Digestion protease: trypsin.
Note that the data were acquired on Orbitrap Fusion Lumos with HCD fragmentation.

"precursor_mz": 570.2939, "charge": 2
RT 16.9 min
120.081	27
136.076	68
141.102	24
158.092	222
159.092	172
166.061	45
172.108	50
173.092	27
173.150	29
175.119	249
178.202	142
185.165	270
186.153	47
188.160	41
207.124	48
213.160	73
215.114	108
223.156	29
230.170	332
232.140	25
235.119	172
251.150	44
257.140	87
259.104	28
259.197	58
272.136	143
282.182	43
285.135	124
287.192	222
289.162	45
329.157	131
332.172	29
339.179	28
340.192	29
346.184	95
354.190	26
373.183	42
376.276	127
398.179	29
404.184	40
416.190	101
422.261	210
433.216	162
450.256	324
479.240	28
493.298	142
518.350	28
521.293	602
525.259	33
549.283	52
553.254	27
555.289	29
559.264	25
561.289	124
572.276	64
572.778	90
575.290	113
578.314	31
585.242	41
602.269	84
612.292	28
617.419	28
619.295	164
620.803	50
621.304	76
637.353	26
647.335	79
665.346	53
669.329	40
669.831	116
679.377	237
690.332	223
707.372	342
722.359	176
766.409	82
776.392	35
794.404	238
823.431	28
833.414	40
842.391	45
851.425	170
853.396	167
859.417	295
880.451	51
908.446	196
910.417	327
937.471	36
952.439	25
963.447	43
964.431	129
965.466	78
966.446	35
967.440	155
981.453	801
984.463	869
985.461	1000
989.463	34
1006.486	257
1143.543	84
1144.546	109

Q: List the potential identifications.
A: [TMT6plex]-GYAWSGGGR
Match probability: 99%
Not ruled out: none

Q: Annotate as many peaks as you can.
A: 136.076 imm. Y; 158.092 y1-17; 159.092 imm. W; 175.119 y1; 215.114 y2-17; 230.170 whole tag; 232.140 y2; 259.104 internal SGGG; 259.197 a1; 272.136 y3-17; 287.192 b1; 289.162 y3; 329.157 y4-17; 346.184 y4; 416.190 y5-17; 422.261 a2; 433.216 y5; 450.256 b2; 493.298 a3; 521.293 b3; 561.289 precursor-18^2; 602.269 y6-17; 619.295 y6; 679.377 a4; 690.332 y7; 707.372 b4; 766.409 a5; 776.392 b5-18; 794.404 b5; 823.431 a6; 833.414 b6-18; 851.425 b6; 853.396 y8; 880.451 a7; 908.446 b7; 937.471 a8; 965.466 b8

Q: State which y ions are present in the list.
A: y1, y2, y3, y4, y5, y6, y7 and y8.

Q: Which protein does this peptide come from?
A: Sulfite oxidase, mitochondrial (Suox, Q8R086), residues 448 to 456.

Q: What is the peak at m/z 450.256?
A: The ion b2 gives the peak at m/z 450.256; it corresponds to the first 2 residues (GY), charge 1+.

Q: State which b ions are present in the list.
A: b1, b2, b3, b4, b5, b6, b7 and b8.